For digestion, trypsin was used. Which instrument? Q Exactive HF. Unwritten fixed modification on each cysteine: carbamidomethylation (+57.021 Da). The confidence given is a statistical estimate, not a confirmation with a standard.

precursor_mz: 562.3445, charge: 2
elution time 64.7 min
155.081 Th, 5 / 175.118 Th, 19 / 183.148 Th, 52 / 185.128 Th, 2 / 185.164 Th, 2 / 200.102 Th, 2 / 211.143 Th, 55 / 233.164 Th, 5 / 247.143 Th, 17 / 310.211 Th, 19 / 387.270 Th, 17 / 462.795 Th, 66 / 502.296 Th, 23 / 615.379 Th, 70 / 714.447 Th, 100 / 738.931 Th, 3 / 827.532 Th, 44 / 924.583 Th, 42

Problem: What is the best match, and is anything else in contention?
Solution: AGAPLVLDVLR
How sure: 99%

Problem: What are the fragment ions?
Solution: 175.118 = y1 +R, 387.270 = y3 +VL, 502.296 = y4 +D, 615.379 = y5 +L, 714.447 = y6 +V, 827.532 = y7 +L, 924.583 = y8 +P, 462.795 = y8²⁺, 200.102 = b3 +AGA, 183.148 = int(PL-CO), 211.143 = int(PL), 310.211 = int(PLV)

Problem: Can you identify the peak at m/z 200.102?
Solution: Ion: b3. m/z: 200.102. Corresponds to the first 3 residues (AGA), charge 1+.

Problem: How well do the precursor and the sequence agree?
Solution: The calculated m/z comes out at 562.3453, for an error of -1.5 ppm.